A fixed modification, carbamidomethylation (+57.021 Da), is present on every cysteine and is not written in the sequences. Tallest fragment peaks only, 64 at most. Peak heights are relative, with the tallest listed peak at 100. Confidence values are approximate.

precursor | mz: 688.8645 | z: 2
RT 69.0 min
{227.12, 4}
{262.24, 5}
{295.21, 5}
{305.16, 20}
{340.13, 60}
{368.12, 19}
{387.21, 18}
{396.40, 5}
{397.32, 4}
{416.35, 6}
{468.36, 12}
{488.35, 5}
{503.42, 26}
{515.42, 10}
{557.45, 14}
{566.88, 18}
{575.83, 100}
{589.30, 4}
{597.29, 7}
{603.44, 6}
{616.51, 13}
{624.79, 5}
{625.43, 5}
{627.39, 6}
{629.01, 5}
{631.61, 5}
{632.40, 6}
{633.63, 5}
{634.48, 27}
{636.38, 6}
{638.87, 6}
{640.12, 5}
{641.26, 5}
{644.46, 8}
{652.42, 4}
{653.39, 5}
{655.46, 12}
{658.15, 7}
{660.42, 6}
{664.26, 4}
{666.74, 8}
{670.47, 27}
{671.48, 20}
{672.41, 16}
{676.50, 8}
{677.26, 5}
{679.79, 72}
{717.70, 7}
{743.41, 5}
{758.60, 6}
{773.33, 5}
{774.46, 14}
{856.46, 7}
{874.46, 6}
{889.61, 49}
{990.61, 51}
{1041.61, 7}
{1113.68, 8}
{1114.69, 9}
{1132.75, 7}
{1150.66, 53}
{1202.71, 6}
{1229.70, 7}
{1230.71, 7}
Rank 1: IICTN(+0.98)GTISQLR, probability 0.99
PTMs: deamidation on N5; Precursor mass error: +1.1 ppm; Cleavages seen: 9 of 11; Observed mass: 1375.714 Da; Order taken from the database: Q10-L11
Annotation: {"y3": 416.35, "y4": 503.42, "y5": 616.51, "y7": 774.46, "y8": 889.61, "y9": 990.61, "y10": 1150.66, "y10^2+": 575.83, "b2": 227.12, "b3": 387.21, "b4": 488.35, "b5": 603.44, "b6": 660.42, "b8": 874.46, "b11": 1202.71, "y10-H2O^2+": 566.88, "b7-H2O": 743.41, "b8-H2O": 856.46, "parent-H2O^2+": 679.79}

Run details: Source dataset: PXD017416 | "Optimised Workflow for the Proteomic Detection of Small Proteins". Source organism: Bacillus subtilis subsp. subtilis str. 168. Sample conditions: strain: 168 trp+; material: cells; extract: trypsin digest; method: LTQ Orbitrap Elite, CID. The sample was digested using trypsin. The peptide ions were fragmented by CID. Fragments were measured at unit resolution, so match them within 0.5 m/z.